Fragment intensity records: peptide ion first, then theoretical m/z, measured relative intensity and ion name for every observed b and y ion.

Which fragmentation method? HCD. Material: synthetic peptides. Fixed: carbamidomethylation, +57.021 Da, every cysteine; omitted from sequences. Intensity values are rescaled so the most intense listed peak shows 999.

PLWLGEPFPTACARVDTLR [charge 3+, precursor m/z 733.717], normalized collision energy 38
175.119 306 y1
211.144 513 b2
288.203 27 y2
389.251 467 y3
397.223 327 b3
495.761 13 y8^2+
504.278 30 y4
510.307 77 b4
531.280 17 y9^2+
567.329 17 b5
603.346 39 y5
630.330 300 y11^2+
696.372 23 b6
703.864 63 y12^2+
752.390 999 y13^2+
816.912 76 y14^2+
830.484 6 y7
845.422 606 y15^2+
901.965 341 y16^2+
940.493 6 b8
990.515 7 y8
995.004 223 y17^2+
1051.546 38 y18^2+
1061.552 10 y9
1162.600 8 y10
1259.652 55 y11
1503.774 17 y13

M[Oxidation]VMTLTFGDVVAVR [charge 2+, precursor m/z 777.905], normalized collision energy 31
175.119 168 y1
247.111 616 b2
274.187 40 y2
345.224 117 y3
378.152 511 b3
444.293 56 y4
479.199 151 b4
543.361 207 y5
658.388 63 y6
693.331 22 b6
715.410 478 y7
862.478 526 y8
963.526 999 y9
1076.610 477 y10
1177.658 668 y11
1308.698 545 y12
1407.766 36 y13

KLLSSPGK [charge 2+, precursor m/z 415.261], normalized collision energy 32
147.113 618 y1
204.134 169 y2
242.186 72 b2
301.187 999 y3
342.208 51 b7^2+
355.270 51 b3
388.219 176 y4
442.302 35 b4
475.251 325 y5
529.334 78 b5
588.335 669 y6
683.409 108 b7
701.419 539 y7

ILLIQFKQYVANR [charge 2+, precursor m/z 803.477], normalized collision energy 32
175.119 162 y1
227.175 999 b2
289.162 40 y2
340.259 596 b3
360.199 126 y3
439.746 21 y7^2+
453.344 52 b4
459.267 102 y4
513.280 38 y8^2+
577.309 87 y9^2+
581.402 31 b5
622.331 204 y5
633.851 245 y10^2+
690.393 238 y11^2+
746.935 133 y12^2+
750.389 391 y6
878.484 370 y7
984.624 35 b8
1025.553 597 y8
1153.611 743 y9
1266.695 304 y10
1379.779 194 y11